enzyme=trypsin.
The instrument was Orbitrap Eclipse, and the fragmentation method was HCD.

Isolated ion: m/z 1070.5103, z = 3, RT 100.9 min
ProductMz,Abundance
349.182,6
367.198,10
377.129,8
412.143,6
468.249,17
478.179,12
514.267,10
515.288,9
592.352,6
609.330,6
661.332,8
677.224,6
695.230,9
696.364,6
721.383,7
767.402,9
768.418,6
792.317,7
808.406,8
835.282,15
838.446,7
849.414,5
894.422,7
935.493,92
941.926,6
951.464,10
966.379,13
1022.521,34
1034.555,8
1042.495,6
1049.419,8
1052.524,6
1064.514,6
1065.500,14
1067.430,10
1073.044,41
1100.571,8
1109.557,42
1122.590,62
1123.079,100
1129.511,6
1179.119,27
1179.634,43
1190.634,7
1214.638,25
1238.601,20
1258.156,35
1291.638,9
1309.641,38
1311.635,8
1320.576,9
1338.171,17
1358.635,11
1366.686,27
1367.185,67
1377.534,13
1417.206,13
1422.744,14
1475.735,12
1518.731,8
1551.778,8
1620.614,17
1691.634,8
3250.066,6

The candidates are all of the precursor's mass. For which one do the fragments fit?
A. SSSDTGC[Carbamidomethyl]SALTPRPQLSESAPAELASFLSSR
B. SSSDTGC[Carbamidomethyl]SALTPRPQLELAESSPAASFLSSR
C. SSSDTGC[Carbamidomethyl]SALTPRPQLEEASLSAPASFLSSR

B fits best. Matching the b and y ions to the spectrum gives 19 for A, 26 for B and 23 for C.

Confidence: 0.99
What each peak is:
m/z 349.182: y3
m/z 377.129: b4
m/z 468.249: y9²⁺
m/z 478.179: b5
m/z 592.352: int(PRPQL)
m/z 609.330: y5
m/z 677.224: b7-H2O
m/z 695.230: b7
m/z 696.364: y6
m/z 767.402: y7
m/z 835.282: b9-H2O
m/z 838.446: y8
m/z 894.422: b17²⁺
m/z 935.493: y9
m/z 966.379: b10
m/z 1022.521: y10
m/z 1042.495: b20-NH3²⁺
m/z 1049.419: b11-H2O
m/z 1064.514: prec-H2O³⁺
m/z 1067.430: b11
m/z 1109.557: y11
m/z 1122.590: y21²⁺
m/z 1129.511: b22-NH3²⁺
m/z 1179.119: y22²⁺
m/z 1214.638: y23²⁺
m/z 1238.601: y12
m/z 1258.156: y24²⁺
m/z 1291.638: y13-H2O
m/z 1309.641: y13
m/z 1320.576: b13
m/z 1338.171: y25²⁺
m/z 1366.686: y26²⁺
m/z 1367.185: y26²⁺+i
m/z 1417.206: y27²⁺
m/z 1551.778: y15